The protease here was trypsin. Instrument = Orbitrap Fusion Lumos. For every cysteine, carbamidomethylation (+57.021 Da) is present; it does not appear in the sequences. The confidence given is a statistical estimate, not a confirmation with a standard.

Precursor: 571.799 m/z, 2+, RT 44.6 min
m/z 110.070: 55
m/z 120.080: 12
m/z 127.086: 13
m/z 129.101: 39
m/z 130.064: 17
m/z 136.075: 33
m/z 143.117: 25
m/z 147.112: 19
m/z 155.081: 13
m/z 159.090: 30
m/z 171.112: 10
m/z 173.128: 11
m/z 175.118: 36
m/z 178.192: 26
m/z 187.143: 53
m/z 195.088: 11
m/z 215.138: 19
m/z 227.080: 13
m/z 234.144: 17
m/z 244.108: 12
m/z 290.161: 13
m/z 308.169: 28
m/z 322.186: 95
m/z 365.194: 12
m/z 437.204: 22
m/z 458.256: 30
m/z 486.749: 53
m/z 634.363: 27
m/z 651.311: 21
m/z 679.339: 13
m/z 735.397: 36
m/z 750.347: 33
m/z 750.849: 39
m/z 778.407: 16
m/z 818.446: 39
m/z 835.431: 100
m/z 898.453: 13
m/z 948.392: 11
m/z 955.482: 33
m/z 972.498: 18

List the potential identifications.
AVHGVLEDFR
Chance of being right: 99%

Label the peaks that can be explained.
110.070 immonium H, 120.080 immonium F, 143.117 a2, 171.112 b2, 175.118 y1, 195.088 int(HG), 290.161 b3-H2O, 308.169 b3, 322.186 y2, 365.194 b4, 486.749 y8 2+, 679.339 y5, 778.407 y6, 835.431 y7, 972.498 y8